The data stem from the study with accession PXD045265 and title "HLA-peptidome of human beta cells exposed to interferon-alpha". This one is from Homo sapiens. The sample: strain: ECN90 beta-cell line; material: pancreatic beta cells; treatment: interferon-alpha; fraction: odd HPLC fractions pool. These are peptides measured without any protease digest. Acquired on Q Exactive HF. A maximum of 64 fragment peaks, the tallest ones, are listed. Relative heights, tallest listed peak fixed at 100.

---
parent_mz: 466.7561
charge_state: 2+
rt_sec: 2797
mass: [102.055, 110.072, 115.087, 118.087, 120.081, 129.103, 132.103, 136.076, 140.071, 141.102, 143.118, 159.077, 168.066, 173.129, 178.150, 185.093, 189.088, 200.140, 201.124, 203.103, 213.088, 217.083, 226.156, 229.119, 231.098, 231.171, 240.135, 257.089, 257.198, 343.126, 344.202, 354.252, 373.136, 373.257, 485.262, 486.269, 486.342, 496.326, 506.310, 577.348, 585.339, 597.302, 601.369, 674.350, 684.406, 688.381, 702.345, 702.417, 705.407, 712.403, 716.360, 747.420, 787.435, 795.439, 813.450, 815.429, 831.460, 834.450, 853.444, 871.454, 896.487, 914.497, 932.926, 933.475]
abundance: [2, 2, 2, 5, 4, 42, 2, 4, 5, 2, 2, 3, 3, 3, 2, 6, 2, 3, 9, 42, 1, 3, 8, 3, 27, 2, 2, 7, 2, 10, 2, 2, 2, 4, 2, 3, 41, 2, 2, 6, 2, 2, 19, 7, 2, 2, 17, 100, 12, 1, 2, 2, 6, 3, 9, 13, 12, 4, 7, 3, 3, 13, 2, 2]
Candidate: TETDLRVV (99%)
Mods: none; Molecular formula: C39H69N11O15; Precursor mass error: +0.2 ppm; Share of listed intensity explained: 59%; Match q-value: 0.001; Organism: Homo sapiens; Order taken from the database: none
Peaks accounted for:
118.087  y1
373.257  y3
486.342  y4
601.369  y5
702.417  y6
831.460  y7
231.098  b2
716.360  b6
815.429  b7
684.406  y6-H2O
813.450  y7-H2O
213.088  b2-H2O
203.103  a2
787.435  a7
189.088  TD-CO internal
201.124  DL-CO internal
217.083  TD internal
229.119  DL internal
486.269  TDLR internal
102.055  E immonium